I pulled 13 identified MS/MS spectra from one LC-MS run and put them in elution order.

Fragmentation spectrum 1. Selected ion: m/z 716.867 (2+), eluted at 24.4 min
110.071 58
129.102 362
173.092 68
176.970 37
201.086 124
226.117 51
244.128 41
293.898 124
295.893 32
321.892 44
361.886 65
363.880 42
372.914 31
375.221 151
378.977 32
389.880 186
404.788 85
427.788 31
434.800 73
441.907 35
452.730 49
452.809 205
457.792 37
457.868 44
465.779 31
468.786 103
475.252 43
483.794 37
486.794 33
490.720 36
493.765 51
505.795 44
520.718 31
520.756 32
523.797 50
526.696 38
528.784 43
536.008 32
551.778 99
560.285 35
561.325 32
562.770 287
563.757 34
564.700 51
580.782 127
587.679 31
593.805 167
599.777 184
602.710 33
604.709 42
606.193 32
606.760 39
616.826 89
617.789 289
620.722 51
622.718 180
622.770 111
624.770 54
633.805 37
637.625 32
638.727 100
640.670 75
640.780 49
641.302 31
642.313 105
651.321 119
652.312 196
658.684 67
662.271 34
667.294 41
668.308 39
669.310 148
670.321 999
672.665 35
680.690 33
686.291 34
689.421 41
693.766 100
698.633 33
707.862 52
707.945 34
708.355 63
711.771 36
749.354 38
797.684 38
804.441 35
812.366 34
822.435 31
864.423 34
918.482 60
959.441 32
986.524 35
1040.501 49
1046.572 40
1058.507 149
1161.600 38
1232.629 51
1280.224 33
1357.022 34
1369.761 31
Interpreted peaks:
a2	173.092
b2	201.086
a3	244.128
y3	375.221
b10-18^2	520.756
y9^2	523.797
y5	561.325
b11^2	593.805
y11^2	616.826
b12-18^2	642.313
b12^2	651.321
y6	689.421
precursor-18^2	707.862
precursor-17^2	708.355
y7	804.441
y8	918.482
b9	959.441
b10-18	1040.501
y9	1046.572
b10	1058.507
y10	1161.600
y11	1232.629
Match: AEADKNDKSVKDL
Certainty: 0.99

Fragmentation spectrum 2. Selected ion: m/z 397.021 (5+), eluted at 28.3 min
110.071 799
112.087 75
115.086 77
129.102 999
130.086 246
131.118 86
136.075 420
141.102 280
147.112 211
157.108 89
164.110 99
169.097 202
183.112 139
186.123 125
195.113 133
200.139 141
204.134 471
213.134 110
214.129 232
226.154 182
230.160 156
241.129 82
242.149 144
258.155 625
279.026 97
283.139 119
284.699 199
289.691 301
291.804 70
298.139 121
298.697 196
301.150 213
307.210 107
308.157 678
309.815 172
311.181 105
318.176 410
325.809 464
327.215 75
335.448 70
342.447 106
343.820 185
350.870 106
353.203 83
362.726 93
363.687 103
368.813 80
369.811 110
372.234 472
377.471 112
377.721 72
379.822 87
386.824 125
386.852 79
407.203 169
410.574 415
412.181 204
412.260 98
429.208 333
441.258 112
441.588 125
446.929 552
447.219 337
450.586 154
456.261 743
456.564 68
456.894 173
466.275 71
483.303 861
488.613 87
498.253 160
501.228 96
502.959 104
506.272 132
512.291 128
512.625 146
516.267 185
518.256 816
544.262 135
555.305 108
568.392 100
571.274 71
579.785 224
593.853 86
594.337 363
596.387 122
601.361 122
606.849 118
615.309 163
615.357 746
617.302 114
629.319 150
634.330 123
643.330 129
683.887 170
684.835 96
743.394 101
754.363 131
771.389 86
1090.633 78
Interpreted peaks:
imm. H	110.071
imm. R-17	112.087
y1-18	129.102
y1-17	130.086
imm. Y	136.075
int(PA-28)	141.102
y1	147.112
int(PA)	169.097
y2-18	186.123
y2	204.134
int(PK)	226.154
a2	230.160
b2-17	241.129
int(IQ)	242.149
b2	258.155
b5-18^2	289.691
int(PAE)	298.139
b5^2	298.697
y3-17	301.150
y6^2	308.157
y3	318.176
a3	327.215
b6^2	362.726
int(YSR)	407.203
b10^3	410.574
int(PAEN)	412.181
b7^2	412.260
y4-18	429.208
y4	447.219
b11^3	456.261
b4-17	466.275
b4	483.303
b12^3	488.613
y9^2	498.253
y5-17	501.228
int(VYSR)	506.272
b13^3	512.291
b13^3 13C	512.625
y5	518.256
int(YSRH)	544.262
b14^3	555.305
a5	568.392
y10-17^2	571.274
y10^2	579.785
b5	596.387
b10-17^2	606.849
y6	615.309
b10^2	615.357
y11^2	629.319
b11^2	683.887
y12-17^2	684.835
Match: RTPKIQVYSRHPAENGK
Certainty: 0.99

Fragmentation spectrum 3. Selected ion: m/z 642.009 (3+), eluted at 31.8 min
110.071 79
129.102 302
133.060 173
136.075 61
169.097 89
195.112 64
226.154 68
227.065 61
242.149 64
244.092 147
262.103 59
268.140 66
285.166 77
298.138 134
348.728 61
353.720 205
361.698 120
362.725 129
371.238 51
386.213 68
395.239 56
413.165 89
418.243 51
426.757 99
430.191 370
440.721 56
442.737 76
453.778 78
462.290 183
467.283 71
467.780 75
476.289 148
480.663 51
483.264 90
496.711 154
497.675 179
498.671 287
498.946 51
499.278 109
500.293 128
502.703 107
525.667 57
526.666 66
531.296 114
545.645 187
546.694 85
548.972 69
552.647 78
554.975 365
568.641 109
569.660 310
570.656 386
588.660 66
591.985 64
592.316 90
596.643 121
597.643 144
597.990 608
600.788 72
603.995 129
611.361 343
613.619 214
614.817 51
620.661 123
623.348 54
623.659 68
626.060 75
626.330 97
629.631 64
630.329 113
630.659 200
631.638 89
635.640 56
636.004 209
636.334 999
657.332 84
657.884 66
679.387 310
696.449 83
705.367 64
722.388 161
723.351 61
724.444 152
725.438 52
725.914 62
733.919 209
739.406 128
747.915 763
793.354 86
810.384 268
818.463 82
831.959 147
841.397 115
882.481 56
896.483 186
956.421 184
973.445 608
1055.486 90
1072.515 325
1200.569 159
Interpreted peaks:
imm. H	110.071
y1	133.060
imm. Y	136.075
int(PA)	169.097
int(PK)	226.154
int(IQ)	242.149
y2-18	244.092
y2	262.103
b2-17	268.140
b2	285.166
int(PAE)	298.138
b6-18^2	353.720
b6^2	362.725
b3	386.213
y4-17	413.165
b7-17^2	418.243
b7^2	426.757
y4	430.191
b8-18^2	467.283
b8-17^2	467.780
b8^2	476.289
b4	483.264
y10^2	600.788
b5	611.361
precursor-18^3	636.004
precursor-17^3	636.334
y11^2	657.332
b11^2	679.387
a6	696.449
y6	723.351
b6	724.444
b12-17^2	739.406
b12^2	747.915
y7-17	793.354
y7	810.384
b14^2	831.959
b15^2	896.483
y8-17	956.421
y8	973.445
y9-17	1055.486
y9	1072.515
y10	1200.569
Match: QRTPKIQVYSRHPAEN
Certainty: 0.99

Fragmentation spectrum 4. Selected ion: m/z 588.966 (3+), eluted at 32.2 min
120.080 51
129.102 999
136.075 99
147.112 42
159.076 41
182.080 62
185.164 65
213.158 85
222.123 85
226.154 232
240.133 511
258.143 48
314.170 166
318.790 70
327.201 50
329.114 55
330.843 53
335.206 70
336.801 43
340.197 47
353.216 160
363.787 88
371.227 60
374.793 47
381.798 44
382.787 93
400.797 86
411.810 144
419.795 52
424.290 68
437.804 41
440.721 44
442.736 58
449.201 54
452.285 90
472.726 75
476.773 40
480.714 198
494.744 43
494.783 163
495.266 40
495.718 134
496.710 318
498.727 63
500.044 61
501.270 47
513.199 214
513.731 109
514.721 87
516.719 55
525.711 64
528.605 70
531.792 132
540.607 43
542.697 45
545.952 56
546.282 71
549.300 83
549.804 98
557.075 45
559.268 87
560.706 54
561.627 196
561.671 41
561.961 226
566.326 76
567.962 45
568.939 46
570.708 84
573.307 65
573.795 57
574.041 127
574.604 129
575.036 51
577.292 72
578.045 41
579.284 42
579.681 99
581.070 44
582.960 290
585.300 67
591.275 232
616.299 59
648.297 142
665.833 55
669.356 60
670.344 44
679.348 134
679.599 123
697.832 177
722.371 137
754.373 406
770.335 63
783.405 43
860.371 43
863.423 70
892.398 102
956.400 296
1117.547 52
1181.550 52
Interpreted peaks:
imm. Y	136.075
y1	182.080
b2-18	240.133
b2	258.143
int(IVN)	327.201
y2	329.114
int(NPK)	340.197
b3-18	353.216
b3	371.227
y4-64	449.201
b4-18	452.285
y4	513.199
y14^3	545.952
y14^3 13C	546.282
b5-18	566.326
y5-64	577.292
precursor-18^3	582.960
y10^2	591.275
y11-64^2	616.299
y11^2	648.297
y12-64^2	665.833
int(PKGEEK)	669.356
y12^2	697.832
y13-64^2	722.371
y13^2	754.373
y6	770.335
b14-18^2	783.405
y8-64	892.398
y8	956.400
y10-64	1117.547
y10	1181.550
Match: EKIVNPKGEEKPSM(+15.99)Y
Certainty: 0.99

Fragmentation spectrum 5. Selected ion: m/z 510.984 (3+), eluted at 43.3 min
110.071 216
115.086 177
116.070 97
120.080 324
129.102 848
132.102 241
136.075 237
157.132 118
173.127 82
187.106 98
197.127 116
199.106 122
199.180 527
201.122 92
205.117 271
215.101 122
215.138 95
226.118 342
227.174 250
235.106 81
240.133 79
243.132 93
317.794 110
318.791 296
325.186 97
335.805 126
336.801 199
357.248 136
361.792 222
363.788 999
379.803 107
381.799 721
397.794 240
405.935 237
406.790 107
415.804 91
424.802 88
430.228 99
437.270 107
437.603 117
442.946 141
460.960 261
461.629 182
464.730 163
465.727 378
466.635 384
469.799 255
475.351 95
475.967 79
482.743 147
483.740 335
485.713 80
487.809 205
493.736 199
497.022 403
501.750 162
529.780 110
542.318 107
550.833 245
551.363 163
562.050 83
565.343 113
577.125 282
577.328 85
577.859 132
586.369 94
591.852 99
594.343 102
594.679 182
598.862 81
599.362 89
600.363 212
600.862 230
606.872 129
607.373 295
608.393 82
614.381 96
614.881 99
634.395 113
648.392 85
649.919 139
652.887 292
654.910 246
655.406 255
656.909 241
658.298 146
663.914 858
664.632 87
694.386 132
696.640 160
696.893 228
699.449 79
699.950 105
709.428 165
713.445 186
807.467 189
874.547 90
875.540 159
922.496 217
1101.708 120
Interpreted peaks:
imm. Y	136.075
y2-18	187.106
a2	199.180
y2	205.117
b2	227.174
int(VPQ)	325.186
y4	430.228
b9^2	551.363
y10-18^2	594.343
y11^2	652.887
b11-18^2	654.910
b11-17^2	655.406
b11^2	663.914
y12^2	709.428
b12^2	713.445
b7	874.547
b9	1101.708
Match: LLVRYTKKVPQVS
Certainty: 0.99

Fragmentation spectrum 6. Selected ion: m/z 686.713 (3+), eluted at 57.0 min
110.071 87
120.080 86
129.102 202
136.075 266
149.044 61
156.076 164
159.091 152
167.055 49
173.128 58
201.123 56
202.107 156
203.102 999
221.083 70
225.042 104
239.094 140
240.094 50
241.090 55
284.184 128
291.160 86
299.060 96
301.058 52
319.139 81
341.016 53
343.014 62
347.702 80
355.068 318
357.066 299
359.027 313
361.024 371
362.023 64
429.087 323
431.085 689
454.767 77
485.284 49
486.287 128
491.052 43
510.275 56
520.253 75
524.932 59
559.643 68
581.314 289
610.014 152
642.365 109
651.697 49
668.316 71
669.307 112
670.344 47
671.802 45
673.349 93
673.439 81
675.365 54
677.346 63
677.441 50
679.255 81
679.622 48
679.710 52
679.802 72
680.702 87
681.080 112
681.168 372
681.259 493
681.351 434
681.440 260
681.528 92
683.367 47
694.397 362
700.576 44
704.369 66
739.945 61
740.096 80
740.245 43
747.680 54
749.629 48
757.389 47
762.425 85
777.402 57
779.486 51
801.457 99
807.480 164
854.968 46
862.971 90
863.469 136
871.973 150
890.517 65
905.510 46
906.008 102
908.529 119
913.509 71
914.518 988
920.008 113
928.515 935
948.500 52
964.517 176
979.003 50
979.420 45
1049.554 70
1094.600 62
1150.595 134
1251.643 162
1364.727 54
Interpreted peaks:
imm. Y	136.075
imm. W	159.091
y2	203.102
b5^2	291.160
b6^2	347.702
b8^2	454.767
b4	510.275
y15^3	559.643
b5	581.314
precursor-18^3	680.702
b6	694.397
b12-18^2	762.425
a7	779.486
y8	801.457
b7	807.480
b15-18^2	862.971
b15-18^2 13C	863.469
b15^2	871.973
b8-18	890.517
b8	908.529
b16-17^2	920.008
b16^2	928.515
y9	964.517
b9	1094.600
y10	1150.595
y11	1251.643
y12	1364.727
Match: RQPQAIITWYKRGGSLPS
Certainty: 0.99

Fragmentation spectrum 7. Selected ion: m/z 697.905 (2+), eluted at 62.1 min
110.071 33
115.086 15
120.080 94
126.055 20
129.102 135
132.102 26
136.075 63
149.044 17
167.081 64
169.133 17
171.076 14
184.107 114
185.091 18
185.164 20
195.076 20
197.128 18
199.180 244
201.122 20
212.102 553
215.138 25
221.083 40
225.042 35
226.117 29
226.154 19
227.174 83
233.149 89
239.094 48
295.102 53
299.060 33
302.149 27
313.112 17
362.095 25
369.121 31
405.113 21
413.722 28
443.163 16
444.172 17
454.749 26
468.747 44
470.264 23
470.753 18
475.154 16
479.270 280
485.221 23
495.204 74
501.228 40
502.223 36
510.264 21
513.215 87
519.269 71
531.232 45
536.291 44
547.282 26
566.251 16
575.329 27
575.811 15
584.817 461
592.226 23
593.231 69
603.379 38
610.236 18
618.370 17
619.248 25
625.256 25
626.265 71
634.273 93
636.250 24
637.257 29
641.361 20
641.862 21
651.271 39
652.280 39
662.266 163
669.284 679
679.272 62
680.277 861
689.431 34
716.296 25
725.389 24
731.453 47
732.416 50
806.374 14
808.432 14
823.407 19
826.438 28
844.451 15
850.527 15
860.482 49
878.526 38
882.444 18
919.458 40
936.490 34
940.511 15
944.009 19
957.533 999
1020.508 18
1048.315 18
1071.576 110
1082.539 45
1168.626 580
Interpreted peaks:
y1	132.102
a2	199.180
y2-18	215.138
b2	227.174
y2	233.149
y8-18^2	470.264
y8-17^2	470.753
y8^2	479.270
y9^2	536.291
int(PNPQE)	566.251
y10-18^2	575.811
y10^2	584.817
y5	603.379
y11^2	641.361
y11^2 13C	641.862
int(PQERTL)	725.389
y6	732.416
y7	860.482
y8-17	940.511
y8	957.533
y9	1071.576
y10	1168.626
Match: IIPNPQERTLTL
Certainty: 0.99

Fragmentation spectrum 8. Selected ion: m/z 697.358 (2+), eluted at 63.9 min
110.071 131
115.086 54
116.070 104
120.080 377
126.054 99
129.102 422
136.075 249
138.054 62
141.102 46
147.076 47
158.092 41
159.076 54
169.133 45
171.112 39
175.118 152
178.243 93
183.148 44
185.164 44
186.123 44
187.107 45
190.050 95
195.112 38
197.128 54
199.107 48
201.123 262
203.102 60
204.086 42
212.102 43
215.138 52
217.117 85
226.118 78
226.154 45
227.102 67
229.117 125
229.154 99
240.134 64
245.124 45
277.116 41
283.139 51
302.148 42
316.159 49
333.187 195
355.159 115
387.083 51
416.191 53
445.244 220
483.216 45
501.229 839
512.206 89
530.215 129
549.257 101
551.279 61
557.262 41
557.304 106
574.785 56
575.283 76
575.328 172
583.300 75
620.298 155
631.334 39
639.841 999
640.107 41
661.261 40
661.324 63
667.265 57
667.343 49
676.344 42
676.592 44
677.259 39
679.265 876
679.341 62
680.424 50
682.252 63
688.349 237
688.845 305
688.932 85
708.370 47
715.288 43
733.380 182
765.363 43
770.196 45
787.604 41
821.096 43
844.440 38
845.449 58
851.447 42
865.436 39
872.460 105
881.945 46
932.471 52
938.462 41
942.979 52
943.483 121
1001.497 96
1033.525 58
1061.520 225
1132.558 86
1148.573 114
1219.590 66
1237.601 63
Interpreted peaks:
imm. F	120.080
y1-17	158.092
int(AS)	159.076
y1	175.118
a2	201.123
b2	229.117
y2-17	245.124
int(FE)	277.116
y3-17	316.159
y3	333.187
y8^2	445.244
y5	549.257
y10-17^2	574.785
y10-17^2 13C	575.283
y10^2	583.300
y6	620.298
y11^2	639.841
b5	661.324
precursor-18^2	688.349
precursor-17^2	688.845
y7	733.380
b7	845.449
y8-17	872.460
b8	932.471
y9-17	1001.497
a9	1033.525
b9	1061.520
b10	1132.558
y10-17	1148.573
b11	1219.590
Match: DIFERIASEASR
Certainty: 0.99

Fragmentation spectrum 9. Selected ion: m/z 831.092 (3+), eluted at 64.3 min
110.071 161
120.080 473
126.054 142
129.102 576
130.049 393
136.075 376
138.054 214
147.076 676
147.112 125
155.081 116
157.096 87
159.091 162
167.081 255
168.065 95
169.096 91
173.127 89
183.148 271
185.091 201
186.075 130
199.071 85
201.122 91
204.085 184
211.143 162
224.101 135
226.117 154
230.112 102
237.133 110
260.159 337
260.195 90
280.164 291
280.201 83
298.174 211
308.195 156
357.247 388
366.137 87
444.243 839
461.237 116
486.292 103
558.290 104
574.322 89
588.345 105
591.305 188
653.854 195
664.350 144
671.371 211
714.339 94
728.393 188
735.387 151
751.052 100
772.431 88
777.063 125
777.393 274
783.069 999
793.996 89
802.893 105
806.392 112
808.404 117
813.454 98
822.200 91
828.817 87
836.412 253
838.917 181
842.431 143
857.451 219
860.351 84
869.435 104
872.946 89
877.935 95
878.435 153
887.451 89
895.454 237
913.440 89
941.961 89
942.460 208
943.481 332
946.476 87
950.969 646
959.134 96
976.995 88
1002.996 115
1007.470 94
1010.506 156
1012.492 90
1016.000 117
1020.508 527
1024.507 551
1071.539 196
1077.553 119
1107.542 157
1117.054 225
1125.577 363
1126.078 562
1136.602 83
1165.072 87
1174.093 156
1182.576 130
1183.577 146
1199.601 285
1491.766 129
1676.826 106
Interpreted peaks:
y1-18	129.102
imm. Y	136.075
y1	147.112
imm. W	159.091
b3-18	224.101
y2	260.195
int(PIS-18)	280.164
int(PIS)	298.174
int(PPI)	308.195
y3	357.247
int(PISY)	461.237
y4	486.292
int(PPISY)	558.290
int(PISYI)	574.322
y10-18^2	591.305
y11^2	664.350
int(PPISYI)	671.371
y6	728.393
y19^3	783.069
y13^2	838.917
y7	842.431
y14^2	895.454
y8	943.481
y15^2	976.995
y16^2	1020.508
y9	1071.539
b19-18^2	1107.542
y18-17^2	1117.054
y18^2	1125.577
y18^2 13C	1126.078
y19^2	1174.093
y10-17	1182.576
y10-17 13C	1183.577
y10	1199.601
y13	1676.826
Match: GSPPISYIWYKQQTNNQEPIK
Certainty: 0.99

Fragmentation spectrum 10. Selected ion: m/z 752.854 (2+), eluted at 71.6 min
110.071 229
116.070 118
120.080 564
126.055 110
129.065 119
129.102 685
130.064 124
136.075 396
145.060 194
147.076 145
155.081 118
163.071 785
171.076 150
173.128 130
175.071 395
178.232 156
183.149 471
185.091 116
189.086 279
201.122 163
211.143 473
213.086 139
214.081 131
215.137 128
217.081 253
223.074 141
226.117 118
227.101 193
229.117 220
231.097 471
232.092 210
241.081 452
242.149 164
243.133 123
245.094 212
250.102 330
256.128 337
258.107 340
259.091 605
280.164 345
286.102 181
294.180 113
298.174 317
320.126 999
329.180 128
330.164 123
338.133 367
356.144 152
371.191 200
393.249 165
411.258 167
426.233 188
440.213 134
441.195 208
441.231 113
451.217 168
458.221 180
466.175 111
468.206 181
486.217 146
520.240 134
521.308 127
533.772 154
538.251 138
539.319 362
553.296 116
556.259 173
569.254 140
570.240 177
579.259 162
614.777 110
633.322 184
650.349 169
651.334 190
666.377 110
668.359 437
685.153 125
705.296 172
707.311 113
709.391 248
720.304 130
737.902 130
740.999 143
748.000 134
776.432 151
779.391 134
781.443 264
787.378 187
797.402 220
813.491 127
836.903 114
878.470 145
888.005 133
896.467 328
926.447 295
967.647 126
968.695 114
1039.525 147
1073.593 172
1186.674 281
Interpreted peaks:
y2-18	145.060
y2	163.071
a2	231.097
y3-18	232.092
b2-18	241.081
y3	250.102
b2	259.091
int(PLS-18)	280.164
int(PLS)	298.174
int(SLQ)	329.180
int(LDT)	330.164
b3-18	338.133
b3	356.144
int(LQE)	371.191
int(PLSL)	411.258
b4-18	451.217
int(SLQE)	458.221
y5	466.175
int(QELD)	486.217
b5-18	538.251
int(PLSLQ)	539.319
b5	556.259
y6	579.259
b6-18	651.334
int(PLSLQE)	668.359
b7-18	779.391
b7	797.402
b8	926.447
b9	1039.525
Match: EEPLSLQELDTSSG
Certainty: 0.99

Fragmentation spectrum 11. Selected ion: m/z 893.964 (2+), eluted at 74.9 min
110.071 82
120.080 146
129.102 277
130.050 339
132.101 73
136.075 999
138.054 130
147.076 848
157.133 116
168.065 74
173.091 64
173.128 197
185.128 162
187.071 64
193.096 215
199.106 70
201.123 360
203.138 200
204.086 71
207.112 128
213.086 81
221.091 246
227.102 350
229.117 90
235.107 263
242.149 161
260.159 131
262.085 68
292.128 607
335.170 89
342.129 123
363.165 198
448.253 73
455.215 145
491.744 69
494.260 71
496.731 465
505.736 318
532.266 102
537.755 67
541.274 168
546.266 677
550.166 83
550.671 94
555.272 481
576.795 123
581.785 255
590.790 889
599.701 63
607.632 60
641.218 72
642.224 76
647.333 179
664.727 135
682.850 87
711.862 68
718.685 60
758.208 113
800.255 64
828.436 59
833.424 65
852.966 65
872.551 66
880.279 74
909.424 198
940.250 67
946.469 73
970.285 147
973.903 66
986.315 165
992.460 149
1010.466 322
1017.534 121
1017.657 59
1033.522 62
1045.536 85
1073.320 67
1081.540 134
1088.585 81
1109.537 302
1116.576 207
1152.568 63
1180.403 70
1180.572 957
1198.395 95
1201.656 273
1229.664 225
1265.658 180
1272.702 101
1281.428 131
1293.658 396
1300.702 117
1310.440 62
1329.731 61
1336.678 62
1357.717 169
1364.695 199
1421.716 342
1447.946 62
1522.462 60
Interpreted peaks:
y1	132.101
imm. Y	136.075
int(TV-28)	173.128
y2-18	185.128
int(GY-28)	193.096
int(TV)	201.123
y2	203.138
int(YA-28)	207.112
int(GY)	221.091
int(YA)	235.107
int(LQ)	242.149
b2	262.085
int(AGY)	292.128
int(AGYA)	363.165
y5	494.260
b8-18^2	496.731
b8^2	505.736
b9-18^2	546.266
b9^2	555.272
b10-18^2	581.785
b10^2	590.790
b11^2	647.333
b12^2	682.850
b7	909.424
b8-64	946.469
b8-18	992.460
b8	1010.466
b9-64	1045.536
a9	1081.540
b9	1109.537
b10-64	1116.576
b10	1180.572
b11-64	1229.664
a11	1265.658
b11	1293.658
b12-64	1300.702
b13-64	1357.717
b12	1364.695
b13	1421.716
Match: M(+15.99)NLQRSYTVAIAGYAL
Certainty: 0.99

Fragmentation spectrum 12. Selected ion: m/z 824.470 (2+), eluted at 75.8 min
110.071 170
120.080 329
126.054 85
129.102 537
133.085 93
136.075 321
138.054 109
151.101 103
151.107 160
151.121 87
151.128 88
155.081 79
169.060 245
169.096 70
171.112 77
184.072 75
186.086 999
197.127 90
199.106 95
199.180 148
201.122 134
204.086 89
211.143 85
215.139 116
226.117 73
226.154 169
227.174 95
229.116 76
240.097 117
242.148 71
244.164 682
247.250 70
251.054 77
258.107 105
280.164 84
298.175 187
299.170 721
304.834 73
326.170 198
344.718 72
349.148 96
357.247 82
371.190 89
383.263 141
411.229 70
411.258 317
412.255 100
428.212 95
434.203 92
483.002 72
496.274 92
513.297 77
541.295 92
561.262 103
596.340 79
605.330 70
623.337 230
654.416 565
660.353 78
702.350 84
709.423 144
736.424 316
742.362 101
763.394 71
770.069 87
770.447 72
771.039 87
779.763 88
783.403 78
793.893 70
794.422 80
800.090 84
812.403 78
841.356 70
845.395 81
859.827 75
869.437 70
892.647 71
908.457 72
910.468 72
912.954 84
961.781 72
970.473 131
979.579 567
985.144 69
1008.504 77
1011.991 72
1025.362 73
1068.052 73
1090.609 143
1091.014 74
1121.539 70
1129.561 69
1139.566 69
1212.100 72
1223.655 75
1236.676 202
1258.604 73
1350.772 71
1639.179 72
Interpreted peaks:
y1-18	129.102
b2-17	169.060
b2	186.086
y2-18	226.154
y2	244.164
int(PSL-18)	280.164
int(PSL)	298.175
b3	299.170
int(PLD)	326.170
y3	357.247
int(LEQ)	371.190
int(PSLI)	411.258
b4	412.255
a5	513.297
b5	541.295
int(PLDPSL)	623.337
y6	654.416
y9	979.579
y10-17	1090.609
y11	1236.676
Match: GQILEQPLDPSLIPK
Certainty: 0.99

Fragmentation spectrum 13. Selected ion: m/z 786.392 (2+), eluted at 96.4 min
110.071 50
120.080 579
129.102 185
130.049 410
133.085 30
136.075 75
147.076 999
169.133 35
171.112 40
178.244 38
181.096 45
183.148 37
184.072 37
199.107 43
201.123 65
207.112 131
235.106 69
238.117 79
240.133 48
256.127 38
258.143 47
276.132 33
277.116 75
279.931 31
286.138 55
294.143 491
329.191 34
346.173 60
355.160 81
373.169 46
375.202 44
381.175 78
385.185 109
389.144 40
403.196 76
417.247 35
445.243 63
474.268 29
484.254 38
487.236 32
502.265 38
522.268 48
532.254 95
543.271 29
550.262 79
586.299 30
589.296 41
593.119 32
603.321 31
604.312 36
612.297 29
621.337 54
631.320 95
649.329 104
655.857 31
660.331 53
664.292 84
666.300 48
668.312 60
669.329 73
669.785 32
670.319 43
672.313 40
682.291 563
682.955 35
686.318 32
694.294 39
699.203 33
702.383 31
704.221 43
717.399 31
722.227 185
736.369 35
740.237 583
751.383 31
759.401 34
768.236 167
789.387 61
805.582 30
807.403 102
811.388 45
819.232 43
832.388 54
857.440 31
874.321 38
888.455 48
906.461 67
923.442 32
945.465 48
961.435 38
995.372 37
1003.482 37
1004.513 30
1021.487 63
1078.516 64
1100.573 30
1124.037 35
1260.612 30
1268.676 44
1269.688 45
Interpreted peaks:
imm. F	120.080
y1-17	130.049
y1	147.076
int(AV)	171.112
int(PT-18)	181.096
int(PT)	199.107
int(LS)	201.123
int(SF-28)	207.112
int(SF)	235.106
int(GPT-18)	238.117
int(VSA-18)	240.133
int(GPT)	256.127
int(VSA)	258.143
y2-18	276.132
y2-17	277.116
int(AVD)	286.138
y2	294.143
int(PTF)	346.173
int(SAVD)	373.169
a4	375.202
y3	381.175
b4-18	385.185
b4	403.196
int(PTFV)	445.243
a5	522.268
b5-18	532.254
b5	550.262
a6	621.337
b6-18	631.320
b6	649.329
y6	666.300
b7	736.369
b8-18	789.387
b8	807.403
b9-18	888.455
b9	906.461
y9	923.442
b10-18	1003.482
b10	1021.487
b11	1078.516
b13-18	1260.612
Match: FGPTFVSAVDGLSFQ
Certainty: 0.99

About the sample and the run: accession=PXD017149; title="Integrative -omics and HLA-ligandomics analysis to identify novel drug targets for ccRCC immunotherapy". In terms of species, the sample is from Homo sapiens. HLA ligandomics of clear cell renal cell carcinoma tumors, paired non-tumor kidney tissue and benign tissues was used to find tumor-exclusive HLA-presented peptides. These were intersected with ccRCC-enriched pathway genes from transcriptomics to propose immunotherapy targets. HLA class I (W6/32) and class II (Tü39, L243) peptide complexes immunoaffinity purified from tissue; peptides analysed by reversed-phase nanoLC-MS/MS on LTQ Orbitrap, five technical replicates per sample; Proteome Discoverer search, unspecific cleavage, 5% FDR. The peptides were measured without protease digestion. Instrument and fragmentation method: LTQ Orbitrap, HCD.